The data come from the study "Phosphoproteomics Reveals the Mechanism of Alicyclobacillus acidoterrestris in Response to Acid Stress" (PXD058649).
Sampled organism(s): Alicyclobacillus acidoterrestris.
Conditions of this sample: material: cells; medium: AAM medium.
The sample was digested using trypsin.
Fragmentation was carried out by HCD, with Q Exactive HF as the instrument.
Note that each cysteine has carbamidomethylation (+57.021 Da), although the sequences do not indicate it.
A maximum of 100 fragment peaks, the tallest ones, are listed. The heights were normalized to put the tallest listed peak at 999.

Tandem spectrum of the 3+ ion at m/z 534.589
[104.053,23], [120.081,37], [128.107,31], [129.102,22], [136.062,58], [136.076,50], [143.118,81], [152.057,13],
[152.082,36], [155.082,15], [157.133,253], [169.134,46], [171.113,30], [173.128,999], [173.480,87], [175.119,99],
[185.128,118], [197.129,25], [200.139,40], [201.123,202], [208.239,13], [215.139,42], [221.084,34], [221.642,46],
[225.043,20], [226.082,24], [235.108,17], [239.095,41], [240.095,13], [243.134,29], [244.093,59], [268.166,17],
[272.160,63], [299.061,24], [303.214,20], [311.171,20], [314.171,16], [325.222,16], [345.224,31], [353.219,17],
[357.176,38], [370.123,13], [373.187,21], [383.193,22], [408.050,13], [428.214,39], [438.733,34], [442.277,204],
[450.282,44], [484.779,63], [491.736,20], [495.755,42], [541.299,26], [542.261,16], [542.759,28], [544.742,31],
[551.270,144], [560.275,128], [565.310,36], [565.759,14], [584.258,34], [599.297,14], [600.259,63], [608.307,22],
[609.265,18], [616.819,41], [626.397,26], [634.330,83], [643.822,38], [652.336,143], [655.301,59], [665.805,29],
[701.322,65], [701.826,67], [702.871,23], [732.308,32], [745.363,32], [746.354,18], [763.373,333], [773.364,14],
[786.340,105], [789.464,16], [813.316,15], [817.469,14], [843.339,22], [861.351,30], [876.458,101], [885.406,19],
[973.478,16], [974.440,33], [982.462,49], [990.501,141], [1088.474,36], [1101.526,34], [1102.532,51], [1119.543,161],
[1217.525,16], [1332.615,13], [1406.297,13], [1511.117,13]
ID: SIAIENIES[Phospho]DFKR, 0.99
Formula: C66H109N18O26P
Calculated monoisotopic mass: 1600.7498 Da
Cleavages seen: 11 of 12
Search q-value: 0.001
Protein: Uncharacterized protein (K1I37_21285, T0BTL8)
Location: 74-86
Order taken from the database: S1-I2
Annotated peaks: 120.081 F immonium | 157.133 internal-IA-CO | 173.128 a2 | 175.119 y1 | 185.128 internal-IA | 201.123 b2 | 215.139 internal-IE-CO | 226.082 internal-EN-H2O | 243.134 internal-IE | 244.093 internal-EN | 272.160 b3 | 303.214 y2 | 314.171 internal-AIE | 357.176 internal-IEN | 428.214 internal-AIEN | 438.733 y7-H3PO4 2+ | 450.282 y3 | 495.755 y8-H3PO4 2+ | 544.742 y8 2+ | 560.275 y9-H3PO4 2+ | 565.310 y4 | 600.259 y9-H2O 2+ | 609.265 y9 2+ | 616.819 y10-H3PO4 2+ | 634.330 y5-H3PO4 | 652.336 y11-H3PO4 2+ | 665.805 y10 2+ | 701.322 y11 2+ | 701.826 y11 2+ iso1 | 732.308 y5 | 763.373 y6-H3PO4 | 843.339 y6-H2O | 861.351 y6 | 876.458 y7-H3PO4 | 974.440 y7 | 990.501 y8-H3PO4 | 1088.474 y8 | 1119.543 y9-H3PO4 | 1217.525 y9